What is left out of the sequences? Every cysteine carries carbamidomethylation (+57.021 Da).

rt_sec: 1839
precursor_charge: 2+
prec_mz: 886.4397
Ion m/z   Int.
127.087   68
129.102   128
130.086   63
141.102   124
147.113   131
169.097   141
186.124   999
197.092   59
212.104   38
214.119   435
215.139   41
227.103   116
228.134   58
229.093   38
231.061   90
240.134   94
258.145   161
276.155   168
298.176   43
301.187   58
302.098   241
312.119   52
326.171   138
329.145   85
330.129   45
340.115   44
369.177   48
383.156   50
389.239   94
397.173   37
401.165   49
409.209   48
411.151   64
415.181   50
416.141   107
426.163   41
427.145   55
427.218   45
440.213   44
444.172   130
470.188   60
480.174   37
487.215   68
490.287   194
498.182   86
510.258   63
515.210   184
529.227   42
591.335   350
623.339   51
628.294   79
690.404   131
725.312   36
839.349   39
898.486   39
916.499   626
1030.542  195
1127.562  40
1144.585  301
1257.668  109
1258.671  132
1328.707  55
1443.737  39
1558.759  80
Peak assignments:
mz,ion
147.113,y1 +K
276.155,y2 +E
389.239,y3 +I
490.287,y4 +T
591.335,y5 +T
690.404,y6 +V
916.499,y8 +PE
1030.542,y9 +N
1144.585,y10 +N
1257.668,y11 +L
1328.707,y12 +A
1443.737,y13 +D
1558.759,y14 +D
214.119,b2 +NV
329.145,b3 +D
444.172,b4 +D
515.210,b5 +A
628.294,b6 +L
129.102,y1-H2O
130.086,y1-NH3
258.145,y2-H2O
898.486,y8-H2O
1127.562,y10-NH3
197.092,b2-NH3
312.119,b3-NH3
426.163,b4-H2O
427.145,b4-NH3
498.182,b5-NH3
725.312,b7-NH3
839.349,b8-NH3
186.124,a2
487.215,a5
212.104,int NP
215.139,int TI
227.103,int PE
228.134,int LN
229.093,int NN
231.061,int DD
302.098,int DDA
326.171,int PEV
330.129,int VDD
401.165,int VDDA
415.181,int DDAL
427.218,int PEVT
440.213,int NPEV
1258.671,y11 isotope
Proposed peptide: NVDDALNNPEVTTIEK [high]
Modified residues: none
Molecular formula: C74H122N20O30
Monoisotopic mass: 1770.8636 Da
Error: +0.7 ppm
Explained intensity: 84%
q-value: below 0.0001
Source protein: Acetyl-coenzyme A synthetase (acs, B6EN99)
Location: 201-216
Protein's organism: Aliivibrio salmonicida
Neutral mass: 1770.865 Da

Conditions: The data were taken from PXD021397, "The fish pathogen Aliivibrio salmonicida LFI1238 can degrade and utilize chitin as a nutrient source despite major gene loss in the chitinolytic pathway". The sample comes from Aliivibrio salmonicida LFI1238. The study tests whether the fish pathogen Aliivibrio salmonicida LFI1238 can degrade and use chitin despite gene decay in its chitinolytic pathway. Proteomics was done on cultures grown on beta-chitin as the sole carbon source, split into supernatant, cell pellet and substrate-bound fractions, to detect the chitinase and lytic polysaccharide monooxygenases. Sample details: strain: LFI1238; medium: minimal medium with 1% beta-chitin as sole carbon source; time: mid-exponential phase. Proteins were proteolysed with trypsin. For these measurements the instrument was Q Exactive and fragmentation was done by HCD.